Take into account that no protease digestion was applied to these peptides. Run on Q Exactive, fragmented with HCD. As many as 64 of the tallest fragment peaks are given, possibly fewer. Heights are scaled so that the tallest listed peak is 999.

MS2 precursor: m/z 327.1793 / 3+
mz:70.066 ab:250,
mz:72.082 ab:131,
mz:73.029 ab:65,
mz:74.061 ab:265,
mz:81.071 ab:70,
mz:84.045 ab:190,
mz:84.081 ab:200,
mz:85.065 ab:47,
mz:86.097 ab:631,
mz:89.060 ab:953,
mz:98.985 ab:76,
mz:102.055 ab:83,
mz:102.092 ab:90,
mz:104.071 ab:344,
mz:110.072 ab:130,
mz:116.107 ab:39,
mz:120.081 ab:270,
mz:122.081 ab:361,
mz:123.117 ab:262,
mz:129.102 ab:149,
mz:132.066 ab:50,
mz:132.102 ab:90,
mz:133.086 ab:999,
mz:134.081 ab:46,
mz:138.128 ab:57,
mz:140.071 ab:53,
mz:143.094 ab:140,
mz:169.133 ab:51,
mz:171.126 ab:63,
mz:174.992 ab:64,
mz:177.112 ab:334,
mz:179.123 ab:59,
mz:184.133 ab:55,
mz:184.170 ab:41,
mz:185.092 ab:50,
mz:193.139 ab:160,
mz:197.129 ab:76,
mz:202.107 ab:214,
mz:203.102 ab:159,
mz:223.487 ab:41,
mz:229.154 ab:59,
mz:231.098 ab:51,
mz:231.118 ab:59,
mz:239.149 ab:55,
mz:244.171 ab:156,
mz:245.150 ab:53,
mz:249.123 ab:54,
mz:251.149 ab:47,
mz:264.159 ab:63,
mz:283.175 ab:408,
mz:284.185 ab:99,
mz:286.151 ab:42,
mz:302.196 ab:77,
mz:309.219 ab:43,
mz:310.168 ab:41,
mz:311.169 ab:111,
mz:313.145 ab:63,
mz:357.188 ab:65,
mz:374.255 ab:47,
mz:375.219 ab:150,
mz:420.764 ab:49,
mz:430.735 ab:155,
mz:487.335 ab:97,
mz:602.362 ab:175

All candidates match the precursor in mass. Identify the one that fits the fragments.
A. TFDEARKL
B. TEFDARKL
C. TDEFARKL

Answer: B

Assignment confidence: very high
Fragment annotation:
132.10  y1
487.34  y4
244.17  y4++
602.36  y5
375.22  y6++
231.10  b2
430.74  y7-H2O++
74.06  a1
203.10  a2
84.05  imm. E-H2O
84.08  imm. K-NH3
86.10  imm. L/I
102.06  imm. E
120.08  imm. F